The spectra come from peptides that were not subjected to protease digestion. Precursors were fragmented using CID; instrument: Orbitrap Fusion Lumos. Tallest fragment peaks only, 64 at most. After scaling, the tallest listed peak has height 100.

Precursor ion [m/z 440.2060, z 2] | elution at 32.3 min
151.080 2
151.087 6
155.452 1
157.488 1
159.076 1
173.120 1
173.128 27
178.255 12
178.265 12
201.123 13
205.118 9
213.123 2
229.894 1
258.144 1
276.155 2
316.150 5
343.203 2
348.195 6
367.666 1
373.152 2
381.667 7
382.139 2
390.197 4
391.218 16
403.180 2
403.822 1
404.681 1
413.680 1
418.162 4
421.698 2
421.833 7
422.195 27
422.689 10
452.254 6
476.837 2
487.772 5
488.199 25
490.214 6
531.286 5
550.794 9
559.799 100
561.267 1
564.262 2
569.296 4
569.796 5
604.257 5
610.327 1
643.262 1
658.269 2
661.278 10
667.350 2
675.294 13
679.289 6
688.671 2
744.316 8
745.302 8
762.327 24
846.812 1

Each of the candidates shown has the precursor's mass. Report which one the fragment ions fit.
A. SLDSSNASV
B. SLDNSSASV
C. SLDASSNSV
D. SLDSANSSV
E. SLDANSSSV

Candidate A. Count the b and y ions that match: 12 for A, 9 for B, 7 for C, 8 for D and 7 for E.

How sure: very strong
Assigned peaks:
173.128 → a2
201.123 → b2
205.118 → y2
258.144 → y3-H2O
276.155 → y3
316.150 → b3
390.197 → y4
403.180 → b4
490.214 → b5
564.262 → y6
604.257 → b6
658.269 → b7-NH3
661.278 → y7-H2O
675.294 → b7
679.289 → y7
744.316 → b8-H2O
745.302 → b8-NH3
762.327 → b8